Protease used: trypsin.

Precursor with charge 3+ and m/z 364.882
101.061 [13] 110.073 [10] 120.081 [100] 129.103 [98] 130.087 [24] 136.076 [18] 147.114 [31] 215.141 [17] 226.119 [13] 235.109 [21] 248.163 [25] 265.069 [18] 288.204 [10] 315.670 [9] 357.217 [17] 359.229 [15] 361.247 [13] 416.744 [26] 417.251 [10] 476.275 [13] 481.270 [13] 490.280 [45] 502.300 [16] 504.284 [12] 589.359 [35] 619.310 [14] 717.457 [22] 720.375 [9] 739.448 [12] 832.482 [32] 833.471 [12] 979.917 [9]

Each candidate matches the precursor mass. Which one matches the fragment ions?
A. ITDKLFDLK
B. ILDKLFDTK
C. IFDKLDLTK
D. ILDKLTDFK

Answer: C
Number of matched b and y ions: 3 for A, 3 for B, 11 for C and 2 for D.

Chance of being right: 99%
Ions assigned: 120.081: Imm-F, 129.103: y1-H2O, 130.087: y1-NH3, 147.114: y1, 215.141: int(LT), 248.163: y2, 357.217: int(DKL), 359.229: y6++, 361.247: y3, 416.744: y7++, 476.275: y4, 481.270: y8-H2O++, 490.280: y8++, 504.284: b4, 589.359: y5, 717.457: y6, 832.482: y7